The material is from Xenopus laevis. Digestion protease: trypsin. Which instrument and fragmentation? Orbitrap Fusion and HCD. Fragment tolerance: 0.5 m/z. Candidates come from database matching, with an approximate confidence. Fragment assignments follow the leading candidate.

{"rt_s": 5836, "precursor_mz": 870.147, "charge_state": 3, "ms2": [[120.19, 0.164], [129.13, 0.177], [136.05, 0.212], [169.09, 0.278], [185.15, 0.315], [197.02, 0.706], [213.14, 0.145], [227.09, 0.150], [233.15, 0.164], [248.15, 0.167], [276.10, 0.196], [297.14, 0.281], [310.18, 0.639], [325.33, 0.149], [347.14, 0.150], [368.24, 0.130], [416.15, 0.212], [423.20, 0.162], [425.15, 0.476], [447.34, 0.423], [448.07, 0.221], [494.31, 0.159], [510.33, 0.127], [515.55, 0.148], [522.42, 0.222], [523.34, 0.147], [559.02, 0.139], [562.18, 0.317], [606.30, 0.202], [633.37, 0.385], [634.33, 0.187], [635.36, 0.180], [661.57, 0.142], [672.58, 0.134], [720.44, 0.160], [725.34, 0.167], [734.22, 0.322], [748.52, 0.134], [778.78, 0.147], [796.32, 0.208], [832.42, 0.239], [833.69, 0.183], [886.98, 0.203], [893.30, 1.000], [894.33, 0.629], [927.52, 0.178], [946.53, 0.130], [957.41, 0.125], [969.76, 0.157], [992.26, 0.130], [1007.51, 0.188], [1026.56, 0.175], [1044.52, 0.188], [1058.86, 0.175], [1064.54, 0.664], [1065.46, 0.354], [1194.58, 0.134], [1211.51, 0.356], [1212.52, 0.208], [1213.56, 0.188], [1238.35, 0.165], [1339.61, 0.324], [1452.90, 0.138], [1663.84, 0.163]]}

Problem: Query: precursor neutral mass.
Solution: 2607.419 Da, found by subtracting 1.00728 from the m/z and multiplying the difference by 3.

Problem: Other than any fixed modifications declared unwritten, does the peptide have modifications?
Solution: Modifications to report: none.

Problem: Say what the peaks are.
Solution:
- 276.10: y2
- 347.14: y3
- 562.18: y5
- 633.37: y6
- 796.32: y7
- 893.30: y8
- 447.34: y8^2+
- 1007.51: y9
- 1064.54: y10
- 1211.51: y11
- 606.30: y11^2+
- 1339.61: y12
- 1452.90: y13
- 832.42: y15^2+
- 1044.52: y19^2+
- 213.14: b2
- 310.18: b3
- 522.42: b5
- 946.53: b9
- 1194.58: y11-NH3
- 886.98: y16-H2O^2+
- 1026.56: b10-NH3
- 185.15: a2
- 494.31: a5
- 120.19: immonium F
- 136.05: immonium Y
- 634.33: y6 M+1
- 894.33: y8 M+1
- 1065.46: y10 M+1
- 1212.52: y11 M+1

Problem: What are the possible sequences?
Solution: {"LVPVIPAQQPLLQFGNPYASQATR": "99%"}

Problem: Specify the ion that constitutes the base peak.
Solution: For m/z 893.30, the assignment is y8: the last 8 residues (PYASQATR), charge 1+.